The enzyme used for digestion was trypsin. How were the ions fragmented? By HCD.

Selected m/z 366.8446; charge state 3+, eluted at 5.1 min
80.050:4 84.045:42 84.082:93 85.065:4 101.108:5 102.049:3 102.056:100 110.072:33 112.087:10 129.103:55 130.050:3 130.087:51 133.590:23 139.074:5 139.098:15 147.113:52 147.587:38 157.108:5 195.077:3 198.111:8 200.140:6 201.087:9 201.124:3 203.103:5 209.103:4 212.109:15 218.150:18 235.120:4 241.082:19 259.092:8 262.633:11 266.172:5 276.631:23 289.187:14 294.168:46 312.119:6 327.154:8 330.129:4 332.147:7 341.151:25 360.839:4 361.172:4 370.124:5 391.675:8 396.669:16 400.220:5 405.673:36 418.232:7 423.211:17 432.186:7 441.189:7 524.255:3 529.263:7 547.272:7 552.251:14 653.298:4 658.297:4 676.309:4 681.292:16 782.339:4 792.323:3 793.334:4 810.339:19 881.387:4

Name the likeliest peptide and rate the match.
RHEEEEAAK
Estimated probability: 99%

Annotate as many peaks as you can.
84.045 [immonium E-H2O] | 84.082 [immonium K-NH3] | 101.108 [immonium K] | 102.056 [immonium E] | 110.072 [immonium H] | 112.087 [immonium R-NH3] | 129.103 [y1-H2O] | 130.087 [y1-NH3] | 139.074 [b2-NH3++] | 147.113 [y1] | 147.587 [b2++] | 200.140 [y2-H2O] | 201.087 [EA internal] | 201.124 [y2-NH3] | 203.103 [b3-H2O++] | 212.109 [b3++] | 218.150 [y2] | 241.082 [EE-H2O internal] | 259.092 [EE internal] | 266.172 [a2] | 276.631 [b4++] | 289.187 [y3] | 294.168 [b2] | 312.119 [EEA-H2O internal] | 330.129 [EEA internal] | 332.147 [b5-H2O++] | 341.151 [b5++] | 360.839 [precursor-H2O+++] | 361.172 [precursor-NH3+++] | 396.669 [b6-H2O++] | 400.220 [y4-H2O] | 405.673 [b6++] | 418.232 [y4] | 423.211 [b3] | 432.186 [b7-H2O++] | 441.189 [b7++] | 524.255 [a4] | 529.263 [y5-H2O] | 547.272 [y5] | 552.251 [b4] | 653.298 [a5] | 676.309 [y6] | 681.292 [b5] | 782.339 [a6] | 792.323 [b6-H2O] | 810.339 [b6]

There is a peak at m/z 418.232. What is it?
At m/z 418.232 the ion is y4, which denotes the last 4 residues (EAAK), charge 1+.

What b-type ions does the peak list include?
b2, b3, b4, b5, b6 and b7.

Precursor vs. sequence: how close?
The expected m/z is 366.8440, making the error +1.7 ppm.

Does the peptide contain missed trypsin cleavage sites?
1, after R1.